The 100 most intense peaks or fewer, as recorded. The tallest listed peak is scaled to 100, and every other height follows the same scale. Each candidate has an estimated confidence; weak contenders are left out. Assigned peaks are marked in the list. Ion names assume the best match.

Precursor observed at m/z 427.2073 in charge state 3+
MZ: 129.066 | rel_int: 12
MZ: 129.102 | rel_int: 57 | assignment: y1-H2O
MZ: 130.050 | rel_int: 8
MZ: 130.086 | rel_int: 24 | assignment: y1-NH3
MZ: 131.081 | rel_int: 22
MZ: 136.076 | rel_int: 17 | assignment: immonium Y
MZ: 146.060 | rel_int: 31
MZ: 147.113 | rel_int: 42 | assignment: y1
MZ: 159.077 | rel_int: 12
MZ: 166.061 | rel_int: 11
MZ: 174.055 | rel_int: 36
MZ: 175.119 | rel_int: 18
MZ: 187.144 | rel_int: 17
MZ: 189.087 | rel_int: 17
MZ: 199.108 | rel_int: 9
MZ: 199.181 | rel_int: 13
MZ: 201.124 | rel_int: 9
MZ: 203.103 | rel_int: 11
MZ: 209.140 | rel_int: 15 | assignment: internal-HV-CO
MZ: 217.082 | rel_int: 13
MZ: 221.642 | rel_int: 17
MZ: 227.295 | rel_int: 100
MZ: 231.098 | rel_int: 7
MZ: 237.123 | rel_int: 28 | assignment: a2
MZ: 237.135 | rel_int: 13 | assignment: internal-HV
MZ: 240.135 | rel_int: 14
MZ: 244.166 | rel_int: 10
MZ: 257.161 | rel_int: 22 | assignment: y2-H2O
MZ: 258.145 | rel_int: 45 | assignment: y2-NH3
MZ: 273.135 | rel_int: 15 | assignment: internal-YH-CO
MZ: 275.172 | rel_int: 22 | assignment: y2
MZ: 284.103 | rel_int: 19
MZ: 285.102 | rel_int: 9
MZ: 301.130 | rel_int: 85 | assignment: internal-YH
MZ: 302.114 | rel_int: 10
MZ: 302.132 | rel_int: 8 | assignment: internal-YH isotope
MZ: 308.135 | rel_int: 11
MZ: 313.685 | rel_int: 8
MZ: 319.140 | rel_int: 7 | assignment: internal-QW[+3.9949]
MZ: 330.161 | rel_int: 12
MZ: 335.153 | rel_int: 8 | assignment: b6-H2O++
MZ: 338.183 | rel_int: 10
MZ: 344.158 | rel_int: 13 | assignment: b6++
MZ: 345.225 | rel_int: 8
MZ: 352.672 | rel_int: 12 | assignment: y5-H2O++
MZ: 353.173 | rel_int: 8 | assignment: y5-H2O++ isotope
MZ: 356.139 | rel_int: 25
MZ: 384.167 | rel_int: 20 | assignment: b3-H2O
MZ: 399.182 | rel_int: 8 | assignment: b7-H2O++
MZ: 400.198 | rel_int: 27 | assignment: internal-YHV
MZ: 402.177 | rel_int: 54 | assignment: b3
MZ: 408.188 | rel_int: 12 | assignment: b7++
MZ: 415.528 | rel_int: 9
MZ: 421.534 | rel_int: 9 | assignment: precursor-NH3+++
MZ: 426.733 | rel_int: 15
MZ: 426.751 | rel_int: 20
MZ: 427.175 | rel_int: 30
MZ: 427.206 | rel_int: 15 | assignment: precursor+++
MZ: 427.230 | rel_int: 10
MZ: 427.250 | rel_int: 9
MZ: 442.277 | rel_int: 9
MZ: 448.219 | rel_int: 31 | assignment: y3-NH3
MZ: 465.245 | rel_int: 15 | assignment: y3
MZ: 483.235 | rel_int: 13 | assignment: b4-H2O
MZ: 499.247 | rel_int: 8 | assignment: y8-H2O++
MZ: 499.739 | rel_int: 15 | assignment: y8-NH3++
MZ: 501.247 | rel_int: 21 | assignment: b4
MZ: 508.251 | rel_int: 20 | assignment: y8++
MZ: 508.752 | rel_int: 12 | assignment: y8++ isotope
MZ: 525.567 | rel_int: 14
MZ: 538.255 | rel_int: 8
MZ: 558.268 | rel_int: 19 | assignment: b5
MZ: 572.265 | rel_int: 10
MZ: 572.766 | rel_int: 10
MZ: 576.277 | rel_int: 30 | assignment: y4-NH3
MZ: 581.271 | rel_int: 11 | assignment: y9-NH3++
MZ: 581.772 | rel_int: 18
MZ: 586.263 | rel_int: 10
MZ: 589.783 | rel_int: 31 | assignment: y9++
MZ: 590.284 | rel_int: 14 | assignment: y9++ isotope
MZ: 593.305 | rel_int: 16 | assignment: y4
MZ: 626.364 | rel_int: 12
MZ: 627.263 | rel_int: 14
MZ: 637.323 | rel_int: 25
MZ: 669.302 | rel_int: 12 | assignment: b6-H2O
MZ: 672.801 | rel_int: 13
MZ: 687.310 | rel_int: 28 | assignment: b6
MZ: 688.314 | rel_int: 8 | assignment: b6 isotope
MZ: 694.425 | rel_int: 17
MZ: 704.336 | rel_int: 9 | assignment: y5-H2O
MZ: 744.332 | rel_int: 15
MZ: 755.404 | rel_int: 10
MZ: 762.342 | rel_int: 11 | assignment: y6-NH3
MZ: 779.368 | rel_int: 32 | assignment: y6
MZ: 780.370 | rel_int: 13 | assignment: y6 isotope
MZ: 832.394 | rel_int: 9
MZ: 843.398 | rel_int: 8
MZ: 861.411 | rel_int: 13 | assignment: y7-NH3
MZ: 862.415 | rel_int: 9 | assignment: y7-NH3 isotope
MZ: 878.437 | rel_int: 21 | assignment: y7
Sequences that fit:
1) TYHVGEQW[+3.9949]QK (confidence 90%)
PTMs: oxidation to kynurenine on W8
Calculated monoisotopic mass: 1278.5993 Da
Precursor mass error: +0.6 ppm
Backbone bonds with an ion: 9 of 9
Source protein: Fibronectin (FN1, P02751)
Location: 2392-2401
Species: Homo sapiens
Precursor neutral mass: 1278.600 Da

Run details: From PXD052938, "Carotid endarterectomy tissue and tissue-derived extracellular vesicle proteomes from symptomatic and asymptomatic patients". organism=Homo sapiens. The protease here was trypsin. Note that the data were acquired on Orbitrap Exploris 480 with HCD fragmentation.